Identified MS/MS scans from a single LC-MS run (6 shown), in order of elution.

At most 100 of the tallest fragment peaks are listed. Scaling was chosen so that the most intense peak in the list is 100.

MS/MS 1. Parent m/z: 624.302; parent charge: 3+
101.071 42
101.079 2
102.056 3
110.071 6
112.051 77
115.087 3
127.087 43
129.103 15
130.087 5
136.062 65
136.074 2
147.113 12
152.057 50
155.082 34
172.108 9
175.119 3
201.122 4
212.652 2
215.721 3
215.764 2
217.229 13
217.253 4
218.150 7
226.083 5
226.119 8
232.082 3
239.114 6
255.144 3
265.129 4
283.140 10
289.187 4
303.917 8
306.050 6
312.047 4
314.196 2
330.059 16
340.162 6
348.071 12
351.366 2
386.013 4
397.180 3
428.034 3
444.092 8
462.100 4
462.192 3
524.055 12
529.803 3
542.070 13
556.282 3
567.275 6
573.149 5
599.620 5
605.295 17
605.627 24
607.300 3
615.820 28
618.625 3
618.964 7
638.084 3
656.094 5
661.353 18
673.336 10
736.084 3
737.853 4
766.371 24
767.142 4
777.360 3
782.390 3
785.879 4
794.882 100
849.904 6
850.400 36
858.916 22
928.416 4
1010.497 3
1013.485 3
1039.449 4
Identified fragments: 101.071 -> imm Q | 102.056 -> imm E | 127.087 -> a_2 | 129.103 -> y_1-H2O | 130.087 -> y_1-NH3 | 147.113 -> y_1 | 155.082 -> b_2 | 201.122 -> y_2-NH3 | 218.150 -> y_2 | 226.119 -> int(PQ) | 255.144 -> a_3 | 265.129 -> b_3-H2O | 283.140 -> b_3 | 289.187 -> y_3 | 340.162 -> b_4 | 397.180 -> b_5 | 529.803 -> y_10++ | 605.295 -> y_18+++ | 605.627 -> y_18+++ isotope | 615.820 -> y_12++ | 618.625 -> parent-NH3+++ | 618.964 -> parent-NH3+++ isotope | 661.353 -> y_7 | 673.336 -> y_13++ | 737.853 -> y_14++ | 766.371 -> y_15++ | 785.879 -> y_16-H2O++ | 794.882 -> y_16++ | 849.904 -> y_17-H2O++ | 850.400 -> y_17-NH3++ | 858.916 -> y_17++
First choice: GPQGGEDGDRLQPSSTAAK
ID confidence: 0.99
Runners-up: nothing close
Chemical formula: C75H123N25O31; Source protein: Corrinoid adenosyltransferase MMAB (Mmab, Q9D273); Taxon: Mus musculus; Residues the ladder does not order: G8-D9, R10-Q12, P13-T16

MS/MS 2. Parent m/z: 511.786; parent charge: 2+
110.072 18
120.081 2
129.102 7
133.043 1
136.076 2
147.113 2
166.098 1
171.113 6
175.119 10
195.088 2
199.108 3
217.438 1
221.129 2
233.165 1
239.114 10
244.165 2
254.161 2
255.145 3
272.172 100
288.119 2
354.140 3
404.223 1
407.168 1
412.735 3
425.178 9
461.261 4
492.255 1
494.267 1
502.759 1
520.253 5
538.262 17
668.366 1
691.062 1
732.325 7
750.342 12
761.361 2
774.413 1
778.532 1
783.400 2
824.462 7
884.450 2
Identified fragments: 129.102 -> y_1-H2O | 147.113 -> y_1 | 171.113 -> a_2 | 199.108 -> b_2 | 244.165 -> y_2 | 404.223 -> y_8-NH3++ | 412.735 -> y_8++ | 461.261 -> y_9++ | 824.462 -> y_8
First choice: TPPGINQAPK
ID confidence: 0.90
Runners-up: nothing close
Chemical formula: C45H75N13O14; Source protein: Mitotic interactor and substrate of PLK1 (Misp, Q9D279); Taxon: Mus musculus; Residues the ladder does not order: P3-A8
Probable co-eluting peptide: HTDAIPDPR, 2+, precursor 511.26. Ions: 175.119 -> y_1 | 239.114 -> b_2 | 272.172 -> y_2 | 354.140 -> b_3 | 425.178 -> b_4 | 538.262 -> b_5 | 750.342 -> b_7 | 783.400 -> y_7 | 884.450 -> y_8

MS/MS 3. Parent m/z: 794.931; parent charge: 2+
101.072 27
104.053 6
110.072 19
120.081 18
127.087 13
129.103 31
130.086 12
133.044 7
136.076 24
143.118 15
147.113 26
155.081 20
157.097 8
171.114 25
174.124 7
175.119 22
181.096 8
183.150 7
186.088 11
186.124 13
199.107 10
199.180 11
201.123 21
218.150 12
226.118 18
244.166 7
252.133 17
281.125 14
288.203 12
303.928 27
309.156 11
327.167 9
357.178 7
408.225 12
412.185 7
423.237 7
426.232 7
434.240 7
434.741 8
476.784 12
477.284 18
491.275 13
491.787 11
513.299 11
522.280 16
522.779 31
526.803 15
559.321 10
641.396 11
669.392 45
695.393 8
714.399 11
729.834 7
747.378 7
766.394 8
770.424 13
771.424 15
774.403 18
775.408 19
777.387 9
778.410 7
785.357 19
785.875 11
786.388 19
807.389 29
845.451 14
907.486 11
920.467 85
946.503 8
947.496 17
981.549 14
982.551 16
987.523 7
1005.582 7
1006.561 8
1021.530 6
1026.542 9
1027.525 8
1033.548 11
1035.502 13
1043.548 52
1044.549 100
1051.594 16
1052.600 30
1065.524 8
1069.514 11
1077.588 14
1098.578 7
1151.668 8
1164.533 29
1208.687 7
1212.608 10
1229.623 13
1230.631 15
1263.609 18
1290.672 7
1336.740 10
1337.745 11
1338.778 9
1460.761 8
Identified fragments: 101.072 -> imm Q | 120.081 -> imm F | 129.103 -> y_1-H2O | 130.086 -> y_1-NH3 | 133.044 -> imm C(cam) | 147.113 -> y_1 | 186.124 -> b_2 | 201.123 -> y_2-NH3 | 218.150 -> y_2 | 641.396 -> a_6 | 669.392 -> b_6 | 766.394 -> y_6 | 920.467 -> y_8 | 1033.548 -> y_9 | 1460.761 -> y_13
First choice: KGLEQIPGFQC[Carbamidomethyl]LAK
ID confidence: 0.99
Runners-up: nothing close
Chemical formula: C71H117N19O20S; Source protein: Serine hydrolase RBBP9 (Rbbp9, O88851); Taxon: Mus musculus; Residues the ladder does not order: L3-Q5, P7-G8, F9-L12

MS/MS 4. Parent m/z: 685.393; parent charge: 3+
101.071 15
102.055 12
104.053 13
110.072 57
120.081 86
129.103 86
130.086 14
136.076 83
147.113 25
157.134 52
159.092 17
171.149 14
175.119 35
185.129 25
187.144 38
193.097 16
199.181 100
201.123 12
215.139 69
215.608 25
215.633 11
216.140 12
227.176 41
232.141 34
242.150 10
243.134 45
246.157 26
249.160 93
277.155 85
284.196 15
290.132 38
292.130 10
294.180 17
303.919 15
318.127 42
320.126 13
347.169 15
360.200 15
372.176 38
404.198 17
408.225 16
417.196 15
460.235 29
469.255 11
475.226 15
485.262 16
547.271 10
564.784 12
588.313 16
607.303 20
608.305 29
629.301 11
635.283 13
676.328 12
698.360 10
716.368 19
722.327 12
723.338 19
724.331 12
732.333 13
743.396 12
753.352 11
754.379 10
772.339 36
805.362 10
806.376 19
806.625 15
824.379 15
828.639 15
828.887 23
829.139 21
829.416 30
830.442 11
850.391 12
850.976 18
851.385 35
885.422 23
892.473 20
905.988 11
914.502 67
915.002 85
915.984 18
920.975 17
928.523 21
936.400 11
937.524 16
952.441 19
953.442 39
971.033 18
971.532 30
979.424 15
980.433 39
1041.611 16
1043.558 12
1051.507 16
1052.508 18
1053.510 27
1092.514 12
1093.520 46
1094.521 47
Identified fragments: 101.071 -> imm Q | 175.119 -> y_1 | 199.181 -> a_2 | 227.176 -> b_2 | 246.157 -> y_2 | 284.196 -> b_3 | 360.200 -> y_3 | 475.226 -> y_4 | 588.313 -> y_5 | 698.360 -> y_6-H2O | 716.368 -> y_6 | 905.988 -> y_17-NH3++ | 914.502 -> y_17++ | 915.002 -> y_17++ isotope | 928.523 -> y_8 | 971.033 -> y_18++ | 971.532 -> y_18++ isotope | 1041.611 -> y_9
First choice: ILGATIDNSKIVLQIDNAR
ID confidence: 0.99
Runners-up: nothing close
Chemical formula: C89H156N26O29; Source protein: Keratin, type I cytoskeletal 19 (Krt19, P19001); Taxon: Mus musculus; Residues the ladder does not order: A4-K10, V12-L13
Probable co-eluting peptide: YLLEQDFPGMR, 2+, precursor 684.84. Ions: 277.155 -> b_2 | 460.235 -> y_4 | 607.303 -> y_5 | 722.327 -> y_6 | 850.391 -> y_7 | 1092.514 -> y_9

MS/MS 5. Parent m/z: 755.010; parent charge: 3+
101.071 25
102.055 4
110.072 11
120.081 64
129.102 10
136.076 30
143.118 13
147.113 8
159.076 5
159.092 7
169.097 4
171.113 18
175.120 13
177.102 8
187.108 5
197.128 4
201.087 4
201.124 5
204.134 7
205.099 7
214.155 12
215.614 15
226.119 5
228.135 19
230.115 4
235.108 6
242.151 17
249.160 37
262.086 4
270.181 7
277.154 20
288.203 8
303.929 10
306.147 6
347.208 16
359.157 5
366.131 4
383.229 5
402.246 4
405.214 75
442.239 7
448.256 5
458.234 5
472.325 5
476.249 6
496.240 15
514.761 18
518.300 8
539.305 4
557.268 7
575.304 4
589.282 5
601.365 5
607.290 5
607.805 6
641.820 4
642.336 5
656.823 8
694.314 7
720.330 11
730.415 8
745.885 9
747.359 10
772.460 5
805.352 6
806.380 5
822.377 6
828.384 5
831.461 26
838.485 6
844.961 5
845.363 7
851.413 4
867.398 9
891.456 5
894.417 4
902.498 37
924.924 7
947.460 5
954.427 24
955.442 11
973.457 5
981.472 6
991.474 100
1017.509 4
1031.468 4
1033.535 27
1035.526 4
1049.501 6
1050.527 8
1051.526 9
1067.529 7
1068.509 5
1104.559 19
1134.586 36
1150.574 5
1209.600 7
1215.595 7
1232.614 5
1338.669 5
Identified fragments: 101.071 -> imm Q | 110.072 -> imm H | 120.081 -> imm F | 129.102 -> y_1-H2O | 136.076 -> imm Y | 143.118 -> a_2 | 147.113 -> y_1 | 171.113 -> b_2 | 177.102 -> y_3-H2O++ | 270.181 -> b_3 | 442.239 -> y_4 | 557.268 -> y_5 | 589.282 -> y_10-H2O++ | 720.330 -> y_6 | 867.398 -> y_7 | 954.427 -> y_8 | 1049.501 -> y_9-H2O | 1067.529 -> y_9
First choice: IGVFC[Carbamidomethyl]DFDGGQLSFYDAHSK
ID confidence: 0.90
Runners-up: nothing close
Chemical formula: C102H143N25O32S; Source protein: FSD1-like protein (Fsd1l, Q8BYN5); Taxon: Mus musculus; Residues the ladder does not order: I1-G2, F4-Q11, A17-S19
Probable co-eluting peptide: GLGFTMATEEAIIR, 2+, precursor 754.90. Ions: 175.120 -> y_1 | 228.135 -> b_3 | 288.203 -> y_2 | 472.325 -> y_4 | 476.249 -> b_5 | 601.365 -> y_5 | 607.290 -> b_6 | 730.415 -> y_6 | 831.461 -> y_7 | 902.498 -> y_8 | 1033.535 -> y_9 | 1134.586 -> y_10 | 1338.669 -> y_12

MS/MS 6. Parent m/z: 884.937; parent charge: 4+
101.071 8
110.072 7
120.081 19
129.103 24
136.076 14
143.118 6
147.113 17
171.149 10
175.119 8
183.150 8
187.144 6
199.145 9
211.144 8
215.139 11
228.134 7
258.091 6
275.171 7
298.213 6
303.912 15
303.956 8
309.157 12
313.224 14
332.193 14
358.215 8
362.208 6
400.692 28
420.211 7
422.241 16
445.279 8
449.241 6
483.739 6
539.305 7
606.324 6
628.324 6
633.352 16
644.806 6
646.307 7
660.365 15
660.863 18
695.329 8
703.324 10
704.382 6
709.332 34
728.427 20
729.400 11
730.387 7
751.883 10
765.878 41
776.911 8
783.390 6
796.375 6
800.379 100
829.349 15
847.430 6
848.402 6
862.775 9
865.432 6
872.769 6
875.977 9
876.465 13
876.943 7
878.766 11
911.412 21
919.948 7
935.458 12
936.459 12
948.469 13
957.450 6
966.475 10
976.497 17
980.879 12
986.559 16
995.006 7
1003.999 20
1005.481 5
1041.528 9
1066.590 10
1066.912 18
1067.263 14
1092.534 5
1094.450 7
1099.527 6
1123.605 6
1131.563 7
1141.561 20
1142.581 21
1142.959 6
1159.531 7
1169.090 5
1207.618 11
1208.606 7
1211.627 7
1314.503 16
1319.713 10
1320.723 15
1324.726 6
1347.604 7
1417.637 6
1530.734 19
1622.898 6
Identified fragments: 101.071 -> imm Q | 110.072 -> imm H | 120.081 -> imm F | 129.103 -> y_1-H2O | 147.113 -> y_1 | 309.157 -> int(PPN) | 400.692 -> y_8++ | 420.211 -> y_4 | 422.241 -> int(IPPN) | 644.806 -> b_11++ | 646.307 -> y_6 | 703.324 -> y_7 | 709.332 -> b_12++ | 765.878 -> b_13++ | 796.375 -> b_7 | 800.379 -> y_8 | 911.412 -> y_9-NH3 | 919.948 -> b_16++ | 976.497 -> b_17++ | 995.006 -> y_19-H2O++ | 1003.999 -> y_19++ | 1041.528 -> y_10 | 1141.561 -> b_10 | 1142.581 -> y_11 | 1417.637 -> b_12 | 1530.734 -> b_13
First choice: KLGEHAC[Carbamidomethyl]PFTFEIPPNLPC[Carbamidomethyl]SVTLQPGPEDTGK
ID confidence: 0.90
Runners-up: nothing close
Chemical formula: C157H242N40O49S2; Source protein: Beta-arrestin-1 (Arrb1, Q8BWG8); Taxon: Mus musculus; Residues the ladder does not order: K1-C7, P8-T10, P14-N16, P18-V21, L23-Q24, P27-E28, D29-G31
Probable co-eluting peptide: ALESPERPFLAILGGAK, 2+, precursor 885.00. Ions: 275.171 -> y_3 | 332.193 -> y_4 | 445.279 -> y_5 | 1324.726 -> b_12 | 1622.898 -> b_16

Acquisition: Material from Mus musculus was analysed. Peptides were produced with trypsin as the protease. Run on Q Exactive HF-X, fragmented with HCD.